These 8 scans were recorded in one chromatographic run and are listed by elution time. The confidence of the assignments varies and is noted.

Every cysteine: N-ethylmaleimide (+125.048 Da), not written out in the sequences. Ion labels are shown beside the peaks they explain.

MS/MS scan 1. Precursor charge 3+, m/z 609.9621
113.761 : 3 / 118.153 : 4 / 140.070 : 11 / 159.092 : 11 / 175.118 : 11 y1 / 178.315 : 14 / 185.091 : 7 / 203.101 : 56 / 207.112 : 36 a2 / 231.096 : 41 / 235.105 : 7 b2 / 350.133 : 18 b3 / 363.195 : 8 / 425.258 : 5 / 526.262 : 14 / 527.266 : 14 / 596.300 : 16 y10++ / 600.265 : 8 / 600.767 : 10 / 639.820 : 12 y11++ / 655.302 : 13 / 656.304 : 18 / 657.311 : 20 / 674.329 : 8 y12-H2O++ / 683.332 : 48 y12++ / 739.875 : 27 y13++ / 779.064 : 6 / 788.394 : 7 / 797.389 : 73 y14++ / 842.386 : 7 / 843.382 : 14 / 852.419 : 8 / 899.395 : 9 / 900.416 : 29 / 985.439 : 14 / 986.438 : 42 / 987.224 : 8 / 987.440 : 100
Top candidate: SFDLSSPSHISSHDRR 90%
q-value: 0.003
Order taken from the database: S1-F2, P7-R15

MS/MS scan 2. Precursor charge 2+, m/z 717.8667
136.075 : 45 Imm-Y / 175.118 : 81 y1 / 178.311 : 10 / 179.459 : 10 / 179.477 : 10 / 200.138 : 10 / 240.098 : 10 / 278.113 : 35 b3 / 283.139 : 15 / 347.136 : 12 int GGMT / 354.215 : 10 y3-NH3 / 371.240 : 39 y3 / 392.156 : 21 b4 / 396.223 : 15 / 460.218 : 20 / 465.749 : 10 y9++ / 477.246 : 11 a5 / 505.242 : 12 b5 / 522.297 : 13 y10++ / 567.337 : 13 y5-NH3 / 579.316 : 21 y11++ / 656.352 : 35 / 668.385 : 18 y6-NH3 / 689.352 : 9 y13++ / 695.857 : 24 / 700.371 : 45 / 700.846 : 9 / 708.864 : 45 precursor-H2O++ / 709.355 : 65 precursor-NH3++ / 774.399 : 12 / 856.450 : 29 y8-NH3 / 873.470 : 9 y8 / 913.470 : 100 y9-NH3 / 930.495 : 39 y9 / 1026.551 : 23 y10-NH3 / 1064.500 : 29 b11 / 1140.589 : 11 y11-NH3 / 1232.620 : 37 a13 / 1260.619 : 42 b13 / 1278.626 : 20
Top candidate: GGYNLGGMTGRPVR 99%
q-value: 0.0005
Order taken from the database: G2-Y3, G7-R11, P12-V13

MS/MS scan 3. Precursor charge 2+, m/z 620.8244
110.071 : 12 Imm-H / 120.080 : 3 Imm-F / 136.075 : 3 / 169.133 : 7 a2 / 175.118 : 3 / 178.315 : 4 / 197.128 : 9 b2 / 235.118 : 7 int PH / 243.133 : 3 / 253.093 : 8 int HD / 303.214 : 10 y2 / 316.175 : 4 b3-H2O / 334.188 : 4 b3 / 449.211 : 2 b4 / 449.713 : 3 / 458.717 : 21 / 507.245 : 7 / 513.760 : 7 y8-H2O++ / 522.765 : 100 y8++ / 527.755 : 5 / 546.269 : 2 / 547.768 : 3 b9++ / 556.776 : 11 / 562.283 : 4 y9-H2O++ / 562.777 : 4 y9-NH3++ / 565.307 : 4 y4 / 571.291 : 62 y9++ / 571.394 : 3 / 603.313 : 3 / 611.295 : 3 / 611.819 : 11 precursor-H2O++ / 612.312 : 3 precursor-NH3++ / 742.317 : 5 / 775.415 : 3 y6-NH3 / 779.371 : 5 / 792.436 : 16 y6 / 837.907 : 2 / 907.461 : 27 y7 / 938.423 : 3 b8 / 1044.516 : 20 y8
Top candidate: VPHDNLFDRK 99%
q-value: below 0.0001
Order taken from the database: N5-L6, F7-D8

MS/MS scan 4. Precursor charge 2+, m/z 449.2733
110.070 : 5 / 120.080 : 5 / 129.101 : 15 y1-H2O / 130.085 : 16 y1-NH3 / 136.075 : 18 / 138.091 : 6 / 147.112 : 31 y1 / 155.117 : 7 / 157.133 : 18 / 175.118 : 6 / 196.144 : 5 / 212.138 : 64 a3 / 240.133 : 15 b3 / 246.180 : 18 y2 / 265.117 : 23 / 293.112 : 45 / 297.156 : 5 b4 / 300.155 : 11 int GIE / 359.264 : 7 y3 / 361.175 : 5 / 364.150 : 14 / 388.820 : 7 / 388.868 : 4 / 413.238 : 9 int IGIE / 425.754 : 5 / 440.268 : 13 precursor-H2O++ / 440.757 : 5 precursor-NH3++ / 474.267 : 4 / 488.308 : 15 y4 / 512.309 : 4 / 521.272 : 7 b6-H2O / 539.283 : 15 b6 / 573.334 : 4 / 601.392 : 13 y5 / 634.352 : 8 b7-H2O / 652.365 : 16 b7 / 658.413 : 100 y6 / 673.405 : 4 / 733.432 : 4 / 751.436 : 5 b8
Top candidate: GS[Dehydrated]IGIEIVK 85%
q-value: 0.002
Order taken from the database: G1-I3

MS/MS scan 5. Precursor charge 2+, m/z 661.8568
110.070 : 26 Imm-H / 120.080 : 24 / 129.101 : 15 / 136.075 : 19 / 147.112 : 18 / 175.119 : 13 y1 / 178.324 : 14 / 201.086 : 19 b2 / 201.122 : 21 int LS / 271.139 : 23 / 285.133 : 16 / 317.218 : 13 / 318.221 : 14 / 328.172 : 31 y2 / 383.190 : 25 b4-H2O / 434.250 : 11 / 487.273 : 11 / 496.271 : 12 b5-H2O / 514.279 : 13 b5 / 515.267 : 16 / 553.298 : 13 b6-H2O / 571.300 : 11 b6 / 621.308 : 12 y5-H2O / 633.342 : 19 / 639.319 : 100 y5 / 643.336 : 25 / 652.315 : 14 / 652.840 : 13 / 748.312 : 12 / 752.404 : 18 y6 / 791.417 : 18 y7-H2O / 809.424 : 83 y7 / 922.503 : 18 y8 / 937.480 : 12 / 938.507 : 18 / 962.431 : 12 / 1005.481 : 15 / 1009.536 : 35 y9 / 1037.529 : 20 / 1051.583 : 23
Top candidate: EALSIGIPVDH[Oxidation]R 75%

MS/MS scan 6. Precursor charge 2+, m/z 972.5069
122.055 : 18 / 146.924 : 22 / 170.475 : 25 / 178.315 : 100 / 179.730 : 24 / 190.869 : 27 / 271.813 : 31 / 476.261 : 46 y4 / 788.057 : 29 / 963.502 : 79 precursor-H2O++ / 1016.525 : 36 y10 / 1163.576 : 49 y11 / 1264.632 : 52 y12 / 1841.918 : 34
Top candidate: QLGGGPVATFGGQGIQPFGR 60%

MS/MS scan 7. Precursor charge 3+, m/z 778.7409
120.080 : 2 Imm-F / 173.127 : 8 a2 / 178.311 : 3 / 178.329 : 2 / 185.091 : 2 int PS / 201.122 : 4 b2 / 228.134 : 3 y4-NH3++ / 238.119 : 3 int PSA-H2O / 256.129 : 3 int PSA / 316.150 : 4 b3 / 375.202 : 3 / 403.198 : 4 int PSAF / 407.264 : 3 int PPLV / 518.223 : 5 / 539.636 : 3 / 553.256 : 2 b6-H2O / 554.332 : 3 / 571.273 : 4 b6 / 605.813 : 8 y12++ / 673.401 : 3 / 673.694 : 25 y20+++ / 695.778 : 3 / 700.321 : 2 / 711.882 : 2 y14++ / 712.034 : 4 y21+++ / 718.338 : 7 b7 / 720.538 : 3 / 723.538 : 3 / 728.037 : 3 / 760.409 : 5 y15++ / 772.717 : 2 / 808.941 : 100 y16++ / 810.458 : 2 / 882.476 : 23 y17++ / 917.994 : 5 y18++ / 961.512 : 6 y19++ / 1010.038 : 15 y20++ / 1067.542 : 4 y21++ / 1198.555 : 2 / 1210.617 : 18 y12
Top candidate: SLDPSAFPPLVPHASTSSAPSLR 90%
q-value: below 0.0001
Order taken from the database: S1-L2, L10-V11, P12-R23

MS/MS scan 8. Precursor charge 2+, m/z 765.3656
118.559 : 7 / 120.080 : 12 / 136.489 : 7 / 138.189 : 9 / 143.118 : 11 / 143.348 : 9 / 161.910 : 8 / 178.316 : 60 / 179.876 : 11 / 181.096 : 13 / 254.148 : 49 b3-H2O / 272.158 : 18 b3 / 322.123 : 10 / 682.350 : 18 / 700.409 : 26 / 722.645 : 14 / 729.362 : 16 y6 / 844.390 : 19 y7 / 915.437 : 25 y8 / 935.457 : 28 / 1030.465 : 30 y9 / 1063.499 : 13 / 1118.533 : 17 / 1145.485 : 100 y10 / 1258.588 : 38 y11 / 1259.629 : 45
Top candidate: ASLIDDADCLAAAR 90%
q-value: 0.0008
Order taken from the database: A1-L3, C9-R14

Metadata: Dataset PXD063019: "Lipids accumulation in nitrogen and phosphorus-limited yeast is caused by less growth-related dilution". The study covers Yarrowia lipolytica and Rhodotorula toruloides. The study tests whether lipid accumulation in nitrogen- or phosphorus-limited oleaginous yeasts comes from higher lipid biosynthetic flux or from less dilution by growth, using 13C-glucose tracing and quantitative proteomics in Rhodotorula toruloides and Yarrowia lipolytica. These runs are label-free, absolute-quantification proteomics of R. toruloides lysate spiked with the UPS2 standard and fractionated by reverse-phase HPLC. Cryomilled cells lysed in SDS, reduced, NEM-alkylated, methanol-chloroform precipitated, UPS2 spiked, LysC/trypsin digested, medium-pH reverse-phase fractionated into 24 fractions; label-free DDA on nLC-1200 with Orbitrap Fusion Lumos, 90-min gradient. The sample: strain: IFO0880; material: cells; method: label-free data-dependent acquisition, Orbitrap Fusion Lumos. The protease here was trypsin. Which fragmentation method? HCD.